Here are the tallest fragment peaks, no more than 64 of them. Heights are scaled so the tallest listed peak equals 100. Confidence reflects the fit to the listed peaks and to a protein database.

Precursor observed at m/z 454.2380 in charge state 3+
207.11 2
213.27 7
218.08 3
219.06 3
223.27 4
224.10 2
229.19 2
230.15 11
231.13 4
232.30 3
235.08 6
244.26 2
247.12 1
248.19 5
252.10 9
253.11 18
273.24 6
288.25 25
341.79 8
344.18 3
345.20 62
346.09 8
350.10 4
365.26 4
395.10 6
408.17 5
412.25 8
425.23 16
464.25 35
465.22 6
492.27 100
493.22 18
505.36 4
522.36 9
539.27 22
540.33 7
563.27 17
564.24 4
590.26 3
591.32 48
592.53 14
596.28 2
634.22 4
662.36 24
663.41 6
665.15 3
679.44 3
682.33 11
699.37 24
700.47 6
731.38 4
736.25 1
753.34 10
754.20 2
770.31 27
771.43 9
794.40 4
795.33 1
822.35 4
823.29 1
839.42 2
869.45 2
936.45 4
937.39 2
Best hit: [+229.1629]-DFVAC[+57.0215]NHLR [0.99]
Modified residues: a TMT 6/10/11-plex tag on the N-terminus and carbamidomethylation on C5
Calculated mass: 1359.6920 Da
Mass error: +0.1 ppm
Cleavages seen: 7 of 8
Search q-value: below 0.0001
Protein's organism: Mus musculus
Precursor neutral mass: 1359.692 Da
Labelled peaks:
y2	288.25
b1	345.20
y5^2+	350.10
y3	425.23
a2	464.25
b2	492.27
b2 iso1	493.22
y4	539.27
y4 iso1	540.33
a3	563.27
b3	591.32
b4	662.36
b4 iso1	663.41
y5-NH3	682.33
y5	699.37
y5 iso1	700.47
y6-NH3	753.34
y6-NH3 iso1	754.20
y6	770.31
y6 iso1	771.43
b5	822.35
b5 iso1	823.29
y7	869.45
b6	936.45
b6 iso1	937.39

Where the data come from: Source species: Mus musculus. The digest was prepared with trypsin. These spectra were measured on Orbitrap Eclipse. Expect fragment mass errors of up to 0.5 m/z.